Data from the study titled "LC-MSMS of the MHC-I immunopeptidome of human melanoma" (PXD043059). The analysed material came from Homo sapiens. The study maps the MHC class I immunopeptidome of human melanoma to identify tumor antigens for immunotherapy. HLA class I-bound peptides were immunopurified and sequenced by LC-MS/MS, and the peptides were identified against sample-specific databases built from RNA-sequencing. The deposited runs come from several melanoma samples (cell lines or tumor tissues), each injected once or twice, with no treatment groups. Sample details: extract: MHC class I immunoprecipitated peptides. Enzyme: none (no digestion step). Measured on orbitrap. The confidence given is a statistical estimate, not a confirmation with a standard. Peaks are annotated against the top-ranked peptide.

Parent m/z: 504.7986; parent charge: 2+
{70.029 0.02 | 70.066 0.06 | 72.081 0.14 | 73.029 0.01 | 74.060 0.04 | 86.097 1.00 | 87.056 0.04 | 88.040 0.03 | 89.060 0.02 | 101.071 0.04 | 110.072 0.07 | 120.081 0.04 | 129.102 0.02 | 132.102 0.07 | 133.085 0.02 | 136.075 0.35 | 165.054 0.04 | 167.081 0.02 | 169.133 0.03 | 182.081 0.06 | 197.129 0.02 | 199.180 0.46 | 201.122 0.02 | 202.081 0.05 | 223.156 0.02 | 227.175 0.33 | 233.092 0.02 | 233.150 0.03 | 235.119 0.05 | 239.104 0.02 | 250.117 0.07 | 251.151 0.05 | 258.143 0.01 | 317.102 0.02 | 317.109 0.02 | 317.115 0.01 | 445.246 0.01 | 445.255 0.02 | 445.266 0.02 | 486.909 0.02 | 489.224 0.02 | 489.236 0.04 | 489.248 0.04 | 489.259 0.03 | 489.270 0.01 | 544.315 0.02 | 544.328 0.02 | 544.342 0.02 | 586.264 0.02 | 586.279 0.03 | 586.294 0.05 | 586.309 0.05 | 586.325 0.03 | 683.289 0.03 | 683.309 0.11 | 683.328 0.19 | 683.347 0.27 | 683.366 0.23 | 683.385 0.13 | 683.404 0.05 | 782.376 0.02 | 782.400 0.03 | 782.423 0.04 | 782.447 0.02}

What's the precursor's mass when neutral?
1007.583 Da, from (m/z − 1.00728) × 2.

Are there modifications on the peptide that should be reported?
The answer is no.

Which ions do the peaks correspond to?
182.081 [y1 +Y]; 239.104 [y2 +G]; 489.248 [y4 +HL]; 586.294 [y5 +P]; 683.347 [y6 +P]; 782.423 [y7 +V]; 227.175 [b2 +LI]; 199.180 [a2]; 169.133 [VP-28 internal]; 197.129 [VP internal]; 223.156 [HL-28 internal]; 235.119 [PH internal]; 251.151 [HL internal]; 445.255 [PPHL internal]; 70.066 [P immonium]; 72.081 [V immonium]; 86.097 [L/I immonium]; 110.072 [H immonium]; 136.075 [Y immonium]

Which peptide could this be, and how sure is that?
LIVPPHLGY, firm